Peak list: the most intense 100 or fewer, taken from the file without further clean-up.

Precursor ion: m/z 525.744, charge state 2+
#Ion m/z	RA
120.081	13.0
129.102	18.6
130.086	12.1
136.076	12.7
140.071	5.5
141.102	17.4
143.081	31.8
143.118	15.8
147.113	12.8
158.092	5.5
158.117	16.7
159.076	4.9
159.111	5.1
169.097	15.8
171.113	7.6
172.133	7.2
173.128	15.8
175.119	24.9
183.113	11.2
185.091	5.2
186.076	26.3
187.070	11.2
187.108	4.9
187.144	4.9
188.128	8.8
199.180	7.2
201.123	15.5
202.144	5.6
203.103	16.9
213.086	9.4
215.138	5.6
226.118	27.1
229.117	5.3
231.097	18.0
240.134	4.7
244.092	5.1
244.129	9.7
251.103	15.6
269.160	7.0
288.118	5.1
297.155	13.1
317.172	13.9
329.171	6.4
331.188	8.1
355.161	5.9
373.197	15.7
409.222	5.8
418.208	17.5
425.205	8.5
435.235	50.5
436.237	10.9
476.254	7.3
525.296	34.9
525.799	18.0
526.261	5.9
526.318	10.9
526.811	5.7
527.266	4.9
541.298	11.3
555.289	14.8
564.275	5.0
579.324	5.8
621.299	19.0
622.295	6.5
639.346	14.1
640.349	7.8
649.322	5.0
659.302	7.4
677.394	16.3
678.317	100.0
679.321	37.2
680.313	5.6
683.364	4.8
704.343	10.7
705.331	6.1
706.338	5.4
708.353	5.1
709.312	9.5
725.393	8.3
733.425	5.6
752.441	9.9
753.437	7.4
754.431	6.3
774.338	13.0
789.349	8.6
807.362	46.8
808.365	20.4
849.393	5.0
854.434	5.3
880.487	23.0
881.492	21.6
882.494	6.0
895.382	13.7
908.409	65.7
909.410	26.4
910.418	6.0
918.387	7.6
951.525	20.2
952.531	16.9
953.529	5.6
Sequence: [Carbamyl]-VTEGGEPYR, probability 0.99
Modified residues: carbamylation on the N-terminus | Chemical formula: C44H67N13O17 | Calculated monoisotopic mass: 1049.4778 Da | Share of listed intensity explained: 40% | Source protein: Neutral alpha-glucosidase AB (GANAB, Q14697) | Organism: Homo sapiens | Precursor neutral mass: 1049.473 Da | Residues the ladder does not order: P7-Y8
Peak identities: 678.32 (y6), 908.41 (y8), 435.24 (y3), 807.36 (y7), 679.32 (y6 13C), 143.08 (b1), 226.12 (b2-18), 909.41 (y8 13C), 175.12 (y1), 808.37 (y7 13C), 621.30 (y5), 418.21 (y3-17), 136.08 (immonium Y), 436.24 (y3 13C), 244.13 (b2), 789.35 (y7-18), 910.42 (y8 13C2), 355.16 (b3-18), 158.09 (y1-17), 288.12 (internal TEG), 244.09 (internal EGG), 564.28 (y4)

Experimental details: In terms of species, the sample is from Homo sapiens. The sample: run type: fraction series; strain: HEK293; material: cells; dose: 250 µg peptide; fraction: 01. The proteins had been digested by trypsin. Note that fragmentation was by HCD.